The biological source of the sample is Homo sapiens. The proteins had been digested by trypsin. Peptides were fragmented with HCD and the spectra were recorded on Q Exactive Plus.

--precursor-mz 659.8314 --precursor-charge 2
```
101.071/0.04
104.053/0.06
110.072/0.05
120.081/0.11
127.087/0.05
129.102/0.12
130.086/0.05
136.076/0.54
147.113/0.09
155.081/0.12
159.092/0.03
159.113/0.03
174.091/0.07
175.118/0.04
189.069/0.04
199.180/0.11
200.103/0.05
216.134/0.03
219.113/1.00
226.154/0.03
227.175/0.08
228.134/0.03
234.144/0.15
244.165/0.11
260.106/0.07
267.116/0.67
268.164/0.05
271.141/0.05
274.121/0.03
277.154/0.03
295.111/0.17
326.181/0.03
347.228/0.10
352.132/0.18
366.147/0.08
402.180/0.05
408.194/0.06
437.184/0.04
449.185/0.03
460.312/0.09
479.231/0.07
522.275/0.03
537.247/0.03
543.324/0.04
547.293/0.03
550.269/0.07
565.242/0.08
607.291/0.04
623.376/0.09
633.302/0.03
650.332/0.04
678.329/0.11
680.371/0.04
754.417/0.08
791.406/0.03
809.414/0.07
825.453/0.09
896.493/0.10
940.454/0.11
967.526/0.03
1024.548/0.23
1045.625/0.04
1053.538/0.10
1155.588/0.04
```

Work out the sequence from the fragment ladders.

Precursor: m/z 659.8314; charge: 2+; neutral mass: 1317.648 Da.

y ions in order from the C-terminus, measured from water plus a proton (19.018):
y1 147.113: +128.095 = K
y2 234.144: +87.031 = S
y3 347.228: +113.084 = L/I
y4 460.312: +113.084 = L/I
y5 623.376: +163.064 = Y
y6 754.417: +131.041 = M
y7 825.453: +71.036 = A
y8 896.493: +71.040 = A
y9 967.526: +71.033 = A
y10 1024.548: +57.022 = G
y11 1155.588: +131.040 = M
MH+ minus the last y ion: 163.07 = Y

In the b series, reading runs from the N-terminus and begins at a proton (1.007):
b2 295.111: +294.104 = tentatively F + M(+15.99), or M + Y, order unknown
b3 352.132: +57.021 = G
b(n) 565.242: +213.110 = tentatively G + R, or N + V, order unknown

YMGAAAMYLISK is the matched peptide, and its calculated mass is 1317.646 Da. Note that the steps do not separate L from I.

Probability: 99%
Peak labels: 267.116 is a2, 136.076 is Y immonium, 1024.548 is y10, 352.132 is b3, 295.111 is b2, 234.144 is y2, 129.102 is y1-H2O, 199.180 is internal LI-CO, 347.228 is y3, 896.493 is y8, 460.312 is y4, 147.113 is y1, 825.453 is y7, 623.376 is y5, 565.242 is b6, 754.417 is y6, 366.147 is internal AMY, 227.175 is internal LI, 479.231 is internal AMYL, 260.106 is internal MGA, 104.053 is M immonium, 408.194 is internal MYL, 200.103 is internal GAA, 130.086 is y1-NH3, 271.141 is internal GAAA, 437.184 is internal AAMY, 1155.588 is y11, 189.069 is internal MG, 274.121 is internal AAM, 277.154 is internal YL, 967.526 is y9, 216.134 is y2-H2O, 537.247 is a6